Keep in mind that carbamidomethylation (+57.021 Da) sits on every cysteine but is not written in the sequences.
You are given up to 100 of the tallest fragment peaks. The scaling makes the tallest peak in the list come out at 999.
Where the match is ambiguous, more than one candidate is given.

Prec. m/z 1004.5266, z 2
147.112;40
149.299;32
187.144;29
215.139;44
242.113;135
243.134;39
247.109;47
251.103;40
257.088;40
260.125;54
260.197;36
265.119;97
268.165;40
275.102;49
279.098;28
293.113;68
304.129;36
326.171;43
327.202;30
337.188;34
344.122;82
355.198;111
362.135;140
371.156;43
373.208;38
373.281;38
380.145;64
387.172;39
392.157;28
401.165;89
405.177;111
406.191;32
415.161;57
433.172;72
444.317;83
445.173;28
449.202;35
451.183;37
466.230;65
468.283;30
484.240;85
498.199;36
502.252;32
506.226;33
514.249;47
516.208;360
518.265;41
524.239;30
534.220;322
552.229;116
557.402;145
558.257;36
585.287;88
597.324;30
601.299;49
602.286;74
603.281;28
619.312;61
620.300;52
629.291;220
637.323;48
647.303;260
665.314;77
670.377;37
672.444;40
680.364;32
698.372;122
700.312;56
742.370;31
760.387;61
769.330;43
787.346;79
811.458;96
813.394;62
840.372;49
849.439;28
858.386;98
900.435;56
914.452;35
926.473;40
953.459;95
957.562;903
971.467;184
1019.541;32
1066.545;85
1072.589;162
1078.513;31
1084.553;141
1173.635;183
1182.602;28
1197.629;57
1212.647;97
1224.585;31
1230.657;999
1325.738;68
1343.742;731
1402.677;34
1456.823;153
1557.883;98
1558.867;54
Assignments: y1 +K (147.112) | y2 +I (260.197) | y3 +L (373.281) | y4 +A (444.317) | y5 +L (557.402) | y9 (957.562) | y10 +D (1072.589) | y11 +T (1173.635) | y12 +G (1230.657) | y13 +I (1343.742) | y14 +I (1456.823) | y15 +T (1557.883) | b2 +EY (293.113) | b3 +S (380.145) | b4 +A (451.183) | b5 +T (552.229) | b6 +I (665.314) | y12-H2O (1212.647) | y13-H2O (1325.738) | b2-H2O (275.102) | b3-H2O (362.135) | b4-H2O (433.172) | b5-H2O (534.220) | b6-H2O (647.303) | b7-H2O (760.387) | a2 (265.119) | a6 (637.323) | internal TI-CO (187.144) | internal TI (215.139) | internal SAT-H2O (242.113) | internal YS (251.103) | internal SAT (260.125) | internal GTDP (371.156) | internal SATI (373.208) | internal TDPS (401.165) | internal PSTDL (514.249) | internal PSTDLA (585.287)
Sequence: EYSATIIGTDPSTDLALIK
Assignment confidence: very strong, 99%
Other candidates: none in contention
Modified residues: none
Formula: C89H146N20O32
Monoisotopic mass: 2007.0412 Da
Bond coverage: 14 of 18
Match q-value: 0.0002
Protein's organism: Segatella baroniae
Order not fixed by the main ion series: E1-Y2, P11-D14

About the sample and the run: Source organism: Segatella baroniae B14. Experimental condition: strain: B14; material: cells; medium: M2-B. Enzyme: trypsin. MS/MS on Q Exactive HF, fragmentation by HCD.